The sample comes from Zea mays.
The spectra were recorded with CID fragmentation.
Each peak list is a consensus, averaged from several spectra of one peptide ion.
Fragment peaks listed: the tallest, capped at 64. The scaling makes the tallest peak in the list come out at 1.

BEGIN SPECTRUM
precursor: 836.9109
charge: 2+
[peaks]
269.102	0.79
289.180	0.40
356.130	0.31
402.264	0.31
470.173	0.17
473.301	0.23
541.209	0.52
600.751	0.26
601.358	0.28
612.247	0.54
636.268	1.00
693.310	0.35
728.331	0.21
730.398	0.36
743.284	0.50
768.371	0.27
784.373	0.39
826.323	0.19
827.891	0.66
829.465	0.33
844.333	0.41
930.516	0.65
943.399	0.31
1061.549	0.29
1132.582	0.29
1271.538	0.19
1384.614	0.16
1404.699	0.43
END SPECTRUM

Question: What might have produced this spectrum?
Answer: HMSGGAAMTVEQALAAK (prob. 99%)

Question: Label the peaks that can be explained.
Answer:
b2: 269.102
y3: 289.180
b3: 356.130
y4: 402.264
b5: 470.173
y5: 473.301
b6: 541.209
b12++: 600.751
y6: 601.358
b7: 612.247
b13++: 636.268
b15++: 728.331
y7: 730.398
b8: 743.284
y16++: 768.371
b9-H2O: 826.323
precursor-H2O++: 827.891
y8: 829.465
b9: 844.333
y9: 930.516
b10: 943.399
y10: 1061.549
y11: 1132.582
b13: 1271.538
b14: 1384.614
y15: 1404.699